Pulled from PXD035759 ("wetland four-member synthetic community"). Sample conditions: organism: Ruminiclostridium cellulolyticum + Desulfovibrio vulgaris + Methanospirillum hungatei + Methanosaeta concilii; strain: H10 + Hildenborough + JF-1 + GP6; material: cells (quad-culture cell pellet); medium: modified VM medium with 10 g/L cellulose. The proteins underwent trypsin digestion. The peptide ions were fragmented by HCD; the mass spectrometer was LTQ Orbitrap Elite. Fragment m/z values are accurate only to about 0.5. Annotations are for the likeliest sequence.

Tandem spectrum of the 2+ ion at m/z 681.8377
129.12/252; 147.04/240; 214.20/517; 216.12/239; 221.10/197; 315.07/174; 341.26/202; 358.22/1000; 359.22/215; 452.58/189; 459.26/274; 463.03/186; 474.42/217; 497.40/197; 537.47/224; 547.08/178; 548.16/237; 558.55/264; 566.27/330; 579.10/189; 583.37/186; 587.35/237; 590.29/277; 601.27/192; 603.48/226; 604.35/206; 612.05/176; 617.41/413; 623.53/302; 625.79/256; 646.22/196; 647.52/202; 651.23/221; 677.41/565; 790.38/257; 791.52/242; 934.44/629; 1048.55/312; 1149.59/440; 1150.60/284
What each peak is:
y1-18: 129.12
y1: 147.04
b2: 214.20
b3: 315.07
y3-17: 341.26
y3: 358.22
y3 M+1: 359.22
y4: 459.26
y11-18^2: 566.27
y5: 590.29
y12-18^2: 623.53
y6: 677.41
y7: 790.38
y9: 934.44
y10: 1048.55
y11: 1149.59
y11 M+1: 1150.60
Best hit: VNTNGSLSMTPNK [confident]
Modified residues: none; Calculated mass: 1361.6609 Da; Precursor error: -0.0 ppm; Bonds covered: 9 of 12; Protein match: HYR domain-containing protein (Ccel_3197, B8I0G1); Residues: 399-411